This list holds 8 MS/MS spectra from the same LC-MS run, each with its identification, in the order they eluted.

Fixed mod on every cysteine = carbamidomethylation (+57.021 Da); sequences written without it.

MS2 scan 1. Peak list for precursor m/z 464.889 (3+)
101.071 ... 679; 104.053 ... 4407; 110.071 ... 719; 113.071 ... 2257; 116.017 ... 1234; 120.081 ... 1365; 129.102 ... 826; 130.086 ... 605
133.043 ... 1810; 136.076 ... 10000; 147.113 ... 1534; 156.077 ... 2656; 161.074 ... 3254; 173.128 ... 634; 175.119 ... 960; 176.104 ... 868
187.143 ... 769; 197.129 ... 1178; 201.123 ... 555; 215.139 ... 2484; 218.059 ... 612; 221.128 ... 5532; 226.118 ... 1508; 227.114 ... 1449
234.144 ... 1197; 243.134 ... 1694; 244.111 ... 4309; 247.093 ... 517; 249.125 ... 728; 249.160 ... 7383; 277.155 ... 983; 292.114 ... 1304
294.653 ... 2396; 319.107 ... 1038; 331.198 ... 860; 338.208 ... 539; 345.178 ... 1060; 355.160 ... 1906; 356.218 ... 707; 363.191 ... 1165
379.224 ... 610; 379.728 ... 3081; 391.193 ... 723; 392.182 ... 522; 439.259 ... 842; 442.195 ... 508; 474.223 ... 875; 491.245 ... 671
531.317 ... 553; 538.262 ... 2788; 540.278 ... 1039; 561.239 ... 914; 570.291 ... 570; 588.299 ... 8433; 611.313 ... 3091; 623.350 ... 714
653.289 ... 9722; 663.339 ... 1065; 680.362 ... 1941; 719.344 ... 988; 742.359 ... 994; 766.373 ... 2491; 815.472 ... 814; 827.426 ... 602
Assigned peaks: [(147.113, "y1 +K"), (234.144, "y2 +S"), (363.191, "y3 +E"), (491.245, "y4 +Q"), (588.299, "y5 +P"), (294.653, "y5^2+"), (719.344, "y6 +M"), (243.134, "b2 +EL"), (356.218, "b3 +I"), (129.102, "y1-H2O"), (130.086, "y1-NH3"), (345.178, "y3-H2O"), (474.223, "y4-NH3"), (570.291, "y5-H2O"), (338.208, "b3-H2O"), (439.259, "b4-H2O"), (215.139, "a2"), (319.107, "int. TGC"), (355.160, "int. PQE"), (442.195, "int. PQES"), (101.071, "imm(Q)"), (104.053, "imm(M)"), (133.043, "imm(C(cam))")]
Peptide: ELITGCMPQESK, probability 99%

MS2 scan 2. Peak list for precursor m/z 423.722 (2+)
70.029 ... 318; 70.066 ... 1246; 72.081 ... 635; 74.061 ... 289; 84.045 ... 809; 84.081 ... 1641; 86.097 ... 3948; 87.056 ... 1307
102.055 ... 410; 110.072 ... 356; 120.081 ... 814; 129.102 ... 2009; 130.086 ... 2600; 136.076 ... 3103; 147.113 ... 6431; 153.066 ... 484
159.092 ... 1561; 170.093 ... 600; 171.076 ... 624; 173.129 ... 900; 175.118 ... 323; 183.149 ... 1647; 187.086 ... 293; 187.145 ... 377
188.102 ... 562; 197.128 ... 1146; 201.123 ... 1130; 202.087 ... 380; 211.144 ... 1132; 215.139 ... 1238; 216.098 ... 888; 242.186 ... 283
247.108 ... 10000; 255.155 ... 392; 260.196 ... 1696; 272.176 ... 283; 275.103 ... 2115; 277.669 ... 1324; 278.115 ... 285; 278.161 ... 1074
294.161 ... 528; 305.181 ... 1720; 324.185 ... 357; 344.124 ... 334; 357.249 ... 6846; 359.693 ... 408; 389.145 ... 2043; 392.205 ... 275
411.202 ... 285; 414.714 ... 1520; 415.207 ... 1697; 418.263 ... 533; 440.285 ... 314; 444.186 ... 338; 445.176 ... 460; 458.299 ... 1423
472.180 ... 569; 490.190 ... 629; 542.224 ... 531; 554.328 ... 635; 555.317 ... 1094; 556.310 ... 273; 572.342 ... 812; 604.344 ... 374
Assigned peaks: [(147.113, "y1 +K"), (260.196, "y2 +L"), (357.249, "y3 +P"), (458.299, "y4 +T"), (572.342, "y5 +N"), (275.103, "b2 +(pyro)-QY"), (389.145, "b3 +N"), (490.190, "b4 +T"), (129.102, "y1-H2O"), (130.086, "y1-NH3"), (242.186, "y2-H2O"), (440.285, "y4-H2O"), (554.328, "y5-H2O"), (555.317, "y5-NH3"), (277.669, "y5-H2O^2+"), (278.161, "y5-NH3^2+"), (359.693, "y6-NH3^2+"), (472.180, "b4-H2O"), (84.045, "a1"), (247.108, "a2"), (414.714, "precursor-H2O^2+"), (415.207, "precursor-NH3^2+"), (183.149, "int. PL-CO"), (188.102, "int. NT-CO"), (211.144, "int. PL"), (216.098, "int. NT"), (278.115, "int. YN"), (70.066, "imm(P)"), (74.061, "imm(T)"), (84.081, "imm(K-NH3)"), (86.097, "imm(L/I)"), (87.056, "imm(N)"), (136.076, "imm(Y)")]
Peptide: (pyro)-QYNTPLK, probability 99%

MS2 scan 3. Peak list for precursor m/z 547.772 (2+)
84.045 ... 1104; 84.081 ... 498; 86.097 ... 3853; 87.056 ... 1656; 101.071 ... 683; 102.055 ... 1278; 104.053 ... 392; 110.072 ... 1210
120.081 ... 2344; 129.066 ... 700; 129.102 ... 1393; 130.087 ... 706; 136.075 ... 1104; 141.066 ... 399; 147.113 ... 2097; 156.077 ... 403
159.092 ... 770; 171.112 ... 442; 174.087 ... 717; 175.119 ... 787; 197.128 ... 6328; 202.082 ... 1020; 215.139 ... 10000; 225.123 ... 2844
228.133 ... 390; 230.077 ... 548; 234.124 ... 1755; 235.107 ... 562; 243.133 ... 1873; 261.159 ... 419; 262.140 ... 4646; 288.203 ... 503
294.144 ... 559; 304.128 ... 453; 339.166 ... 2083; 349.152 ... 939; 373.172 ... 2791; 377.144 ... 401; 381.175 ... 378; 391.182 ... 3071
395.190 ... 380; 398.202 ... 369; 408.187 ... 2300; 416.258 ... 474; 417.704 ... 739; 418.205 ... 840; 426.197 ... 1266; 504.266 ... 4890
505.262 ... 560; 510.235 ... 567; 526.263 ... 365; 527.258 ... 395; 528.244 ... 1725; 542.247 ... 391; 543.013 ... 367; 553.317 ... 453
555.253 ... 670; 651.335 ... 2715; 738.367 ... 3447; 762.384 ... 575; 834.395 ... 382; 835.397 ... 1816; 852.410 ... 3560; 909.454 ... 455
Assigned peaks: [(147.113, "y1 +K"), (262.140, "y2 +D"), (391.182, "y3 +E"), (504.266, "y4 +L"), (651.335, "y5 +F"), (738.367, "y6 +S"), (852.410, "y7 +N"), (243.133, "b2 +EL"), (129.102, "y1-H2O"), (130.087, "y1-NH3"), (373.172, "y3-H2O"), (834.395, "y7-H2O"), (417.704, "y7-H2O^2+"), (225.123, "b2-H2O"), (339.166, "b3-H2O"), (426.197, "b4-H2O"), (102.055, "a1"), (215.139, "a2"), (174.087, "int. NS-CO"), (202.082, "int. NS"), (228.133, "int. LN"), (235.107, "int. SF"), (261.159, "int. FL"), (349.152, "int. NSF"), (84.045, "imm(E-H2O)"), (84.081, "imm(K-NH3)"), (86.097, "imm(L/I)"), (87.056, "imm(N)"), (120.081, "imm(F)")]
Peptide: ELNSFLEDK, probability 99%

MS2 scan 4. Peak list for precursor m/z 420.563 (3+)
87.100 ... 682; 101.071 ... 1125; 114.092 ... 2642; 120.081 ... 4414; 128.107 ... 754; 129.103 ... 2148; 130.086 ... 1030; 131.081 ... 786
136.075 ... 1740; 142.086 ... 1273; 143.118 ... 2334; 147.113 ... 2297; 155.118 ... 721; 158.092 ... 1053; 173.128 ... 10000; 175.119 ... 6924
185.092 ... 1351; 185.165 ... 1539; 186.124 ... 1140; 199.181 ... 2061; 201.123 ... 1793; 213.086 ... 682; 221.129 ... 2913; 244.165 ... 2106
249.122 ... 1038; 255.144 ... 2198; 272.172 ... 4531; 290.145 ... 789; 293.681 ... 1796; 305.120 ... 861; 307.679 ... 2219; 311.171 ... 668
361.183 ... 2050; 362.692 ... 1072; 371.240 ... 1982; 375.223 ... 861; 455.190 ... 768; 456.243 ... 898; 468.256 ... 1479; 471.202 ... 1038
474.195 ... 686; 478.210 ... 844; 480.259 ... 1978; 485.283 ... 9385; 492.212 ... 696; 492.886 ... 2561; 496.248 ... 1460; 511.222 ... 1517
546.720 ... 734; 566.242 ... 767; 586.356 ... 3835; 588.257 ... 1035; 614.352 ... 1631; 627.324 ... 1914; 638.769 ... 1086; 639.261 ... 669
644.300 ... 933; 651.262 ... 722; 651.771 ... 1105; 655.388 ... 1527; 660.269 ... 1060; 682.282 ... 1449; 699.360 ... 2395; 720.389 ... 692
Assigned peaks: [(175.119, "y1 +R"), (272.172, "y2 +P"), (371.240, "y3 +V"), (186.124, "y3^2+"), (485.283, "y4 +N"), (655.388, "y6 +GI"), (249.122, "b2 +TF"), (492.212, "b5 +EGG"), (158.092, "y1-NH3"), (255.144, "y2-NH3"), (468.256, "y4-NH3"), (474.195, "b5-H2O"), (644.300, "b7-H2O"), (221.129, "a2"), (311.171, "int. NVP"), (120.081, "imm(F)")]
Peptide: TFEGGIGINVPR, probability 99%

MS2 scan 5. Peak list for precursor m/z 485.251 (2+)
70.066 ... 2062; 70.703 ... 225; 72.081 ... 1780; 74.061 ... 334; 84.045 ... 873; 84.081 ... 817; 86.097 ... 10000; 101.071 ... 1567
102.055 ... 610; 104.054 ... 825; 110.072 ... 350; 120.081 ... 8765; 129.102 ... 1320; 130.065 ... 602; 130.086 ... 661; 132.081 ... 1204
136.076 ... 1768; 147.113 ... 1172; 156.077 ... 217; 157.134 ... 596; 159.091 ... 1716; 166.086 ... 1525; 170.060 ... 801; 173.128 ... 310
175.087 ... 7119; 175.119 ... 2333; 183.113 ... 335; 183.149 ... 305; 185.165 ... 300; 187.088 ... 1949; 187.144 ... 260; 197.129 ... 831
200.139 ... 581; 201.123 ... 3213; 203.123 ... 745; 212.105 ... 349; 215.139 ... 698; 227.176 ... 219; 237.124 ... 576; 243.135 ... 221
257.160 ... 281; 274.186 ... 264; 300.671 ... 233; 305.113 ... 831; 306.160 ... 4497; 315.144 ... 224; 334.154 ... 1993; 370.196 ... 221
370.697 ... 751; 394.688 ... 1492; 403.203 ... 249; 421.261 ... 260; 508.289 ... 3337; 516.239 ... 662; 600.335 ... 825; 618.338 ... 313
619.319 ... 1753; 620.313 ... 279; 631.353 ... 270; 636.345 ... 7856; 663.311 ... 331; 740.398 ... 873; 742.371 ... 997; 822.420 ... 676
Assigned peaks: [(175.119, "y1 +R"), (274.186, "y2 +V"), (421.261, "y3 +F"), (508.289, "y4 +S"), (636.345, "y5 +Q"), (822.420, "y6 +W"), (334.154, "b2 +FW"), (257.160, "y2-NH3"), (618.338, "y5-H2O"), (619.319, "y5-NH3"), (403.203, "y6-NH3^2+"), (306.160, "a2"), (315.144, "int. WQ"), (72.081, "imm(V)"), (84.045, "imm(Q-NH3)"), (101.071, "imm(Q)"), (120.081, "imm(F)"), (159.091, "imm(W)")]
Peptide: FWQSFVR, probability 99%

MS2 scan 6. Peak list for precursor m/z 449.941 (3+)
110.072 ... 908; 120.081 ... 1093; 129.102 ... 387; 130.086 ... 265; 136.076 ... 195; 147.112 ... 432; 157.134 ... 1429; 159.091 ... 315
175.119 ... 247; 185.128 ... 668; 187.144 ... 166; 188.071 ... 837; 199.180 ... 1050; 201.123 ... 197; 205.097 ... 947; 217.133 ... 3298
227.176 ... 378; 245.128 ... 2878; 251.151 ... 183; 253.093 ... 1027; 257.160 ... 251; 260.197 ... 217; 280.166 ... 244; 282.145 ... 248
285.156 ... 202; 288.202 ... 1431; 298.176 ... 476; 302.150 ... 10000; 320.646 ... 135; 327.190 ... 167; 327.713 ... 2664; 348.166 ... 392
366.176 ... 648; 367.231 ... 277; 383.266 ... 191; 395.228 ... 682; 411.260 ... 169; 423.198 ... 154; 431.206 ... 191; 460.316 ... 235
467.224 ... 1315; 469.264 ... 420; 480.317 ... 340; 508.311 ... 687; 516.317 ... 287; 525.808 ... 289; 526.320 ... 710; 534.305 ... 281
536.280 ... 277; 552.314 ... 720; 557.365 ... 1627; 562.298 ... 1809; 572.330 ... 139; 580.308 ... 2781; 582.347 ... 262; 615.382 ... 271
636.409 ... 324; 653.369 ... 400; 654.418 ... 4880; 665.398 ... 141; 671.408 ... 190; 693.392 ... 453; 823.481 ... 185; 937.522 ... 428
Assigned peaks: [(147.112, "y1 +K"), (260.197, "y2 +L"), (187.144, "y3^2+ +L"), (460.316, "y4 +S"), (557.365, "y5 +P"), (654.418, "y6 +P"), (327.713, "y6^2+"), (253.093, "b2 +HD"), (366.176, "b3 +L"), (467.224, "b4 +T"), (580.308, "b5 +L"), (693.392, "b6 +I"), (129.102, "y1-H2O"), (130.086, "y1-NH3"), (636.409, "y6-H2O"), (348.166, "b3-H2O"), (562.298, "b5-H2O"), (552.314, "a5"), (665.398, "a6"), (280.166, "int. PSL-H2O"), (282.145, "int. PPS"), (298.176, "int. PSL"), (395.228, "int. IPPS"), (411.260, "int. PSLL"), (508.311, "int. PPSLL"), (110.072, "imm(H)")]
Peptide: HDLTLIPPSLLK at M+1, probability 90%

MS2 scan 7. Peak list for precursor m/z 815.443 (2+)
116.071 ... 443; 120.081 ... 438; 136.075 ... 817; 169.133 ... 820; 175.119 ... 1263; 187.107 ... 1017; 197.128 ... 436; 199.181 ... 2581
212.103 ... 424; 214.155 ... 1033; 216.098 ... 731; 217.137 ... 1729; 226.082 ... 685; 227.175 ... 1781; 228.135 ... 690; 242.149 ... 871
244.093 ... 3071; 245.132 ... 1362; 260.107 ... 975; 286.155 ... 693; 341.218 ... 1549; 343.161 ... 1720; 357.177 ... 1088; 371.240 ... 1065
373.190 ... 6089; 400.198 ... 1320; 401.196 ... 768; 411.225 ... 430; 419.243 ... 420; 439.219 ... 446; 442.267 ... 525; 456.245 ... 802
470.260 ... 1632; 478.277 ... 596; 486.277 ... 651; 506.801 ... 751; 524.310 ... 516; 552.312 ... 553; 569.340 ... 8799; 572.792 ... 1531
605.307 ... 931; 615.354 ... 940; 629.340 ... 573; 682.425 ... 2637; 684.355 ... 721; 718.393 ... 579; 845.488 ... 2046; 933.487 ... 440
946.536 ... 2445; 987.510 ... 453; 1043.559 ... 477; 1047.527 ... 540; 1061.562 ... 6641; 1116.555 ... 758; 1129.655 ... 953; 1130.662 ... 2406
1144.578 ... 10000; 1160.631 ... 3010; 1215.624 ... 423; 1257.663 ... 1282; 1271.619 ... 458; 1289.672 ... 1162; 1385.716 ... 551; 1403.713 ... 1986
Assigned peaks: [(175.119, "y1 +R"), (371.240, "y3 +PV"), (682.425, "y6 +IPT"), (845.488, "y7 +Y"), (946.536, "y8 +T"), (1160.631, "y10 +VD"), (1289.672, "y11 +E"), (1403.713, "y12 +N"), (227.175, "b2 +LL"), (341.218, "b3 +N"), (470.260, "b4 +E"), (684.355, "b6 +VD"), (1385.716, "y12-H2O"), (199.181, "a2"), (442.267, "a4"), (169.133, "int. PV-CO"), (197.128, "int. PV"), (216.098, "int. NE-CO"), (226.082, "int. NE-H2O"), (228.135, "int. LN"), (244.093, "int. NE"), (343.161, "int. NEV"), (357.177, "int. LNE"), (456.245, "int. LNEV"), (136.075, "imm(Y)")]
Peptide: LLNEVDTYIPTPVR, probability 99%

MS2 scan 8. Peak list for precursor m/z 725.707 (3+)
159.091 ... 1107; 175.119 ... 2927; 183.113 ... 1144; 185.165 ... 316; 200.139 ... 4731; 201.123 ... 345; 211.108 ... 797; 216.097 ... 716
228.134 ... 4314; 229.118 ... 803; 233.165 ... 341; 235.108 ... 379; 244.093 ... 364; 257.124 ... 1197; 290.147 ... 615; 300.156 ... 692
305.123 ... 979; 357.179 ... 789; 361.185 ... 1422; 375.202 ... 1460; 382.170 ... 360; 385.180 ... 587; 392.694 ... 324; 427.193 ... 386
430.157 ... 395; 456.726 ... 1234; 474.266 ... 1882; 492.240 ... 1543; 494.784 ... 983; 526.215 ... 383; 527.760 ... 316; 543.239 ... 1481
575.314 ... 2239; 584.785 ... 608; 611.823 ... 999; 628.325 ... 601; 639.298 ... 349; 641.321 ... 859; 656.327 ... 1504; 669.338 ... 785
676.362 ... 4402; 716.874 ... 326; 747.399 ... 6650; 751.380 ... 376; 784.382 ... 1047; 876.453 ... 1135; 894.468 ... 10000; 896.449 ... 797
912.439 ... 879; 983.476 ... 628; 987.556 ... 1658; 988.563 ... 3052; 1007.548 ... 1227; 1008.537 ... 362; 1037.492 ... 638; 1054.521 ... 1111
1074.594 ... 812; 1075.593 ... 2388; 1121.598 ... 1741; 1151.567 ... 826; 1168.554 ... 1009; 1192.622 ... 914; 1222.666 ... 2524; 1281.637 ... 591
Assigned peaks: [(175.119, "y1 +R"), (290.147, "y2 +D"), (361.185, "y3 +A"), (474.266, "y4 +I"), (575.314, "y5 +T"), (676.362, "y6 +T"), (747.399, "y7 +A"), (894.468, "y8 +F"), (1007.548, "y9 +I"), (1121.598, "y10 +N"), (1192.622, "y11 +A"), (228.134, "b2 +LN"), (357.179, "b3 +E"), (543.239, "b5 +DA"), (656.327, "b6 +L"), (784.382, "b7 +Q"), (912.439, "b8 +Q"), (983.476, "b9 +A"), (1054.521, "b10 +A"), (1168.554, "b11 +N"), (1281.637, "b12 +I"), (876.453, "y8-H2O"), (751.380, "y14-H2O^2+"), (211.108, "b2-NH3"), (526.215, "b5-NH3"), (639.298, "b6-NH3"), (1037.492, "b10-NH3"), (200.139, "a2"), (628.325, "a6"), (216.097, "int. NE-CO"), (244.093, "int. NE"), (257.124, "int. QQ"), (300.156, "int. DAL"), (375.202, "int. NIF"), (385.180, "int. QAAN"), (430.157, "int. NEDA")]
Peptide: LNEDALQQAANIFATTIADR, probability 99%

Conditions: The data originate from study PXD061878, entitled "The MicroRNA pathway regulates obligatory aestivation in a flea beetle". Sample organism: Psylliodes chrysocephalus. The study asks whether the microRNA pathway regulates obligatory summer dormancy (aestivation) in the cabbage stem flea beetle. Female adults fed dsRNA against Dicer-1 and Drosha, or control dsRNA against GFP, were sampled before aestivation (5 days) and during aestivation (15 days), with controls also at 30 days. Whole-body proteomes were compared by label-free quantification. Recorded for this sample: material: whole body, adult females (pool of 4). Proteolysis was carried out with trypsin. Fragmentation was carried out by HCD, with Q Exactive as the instrument.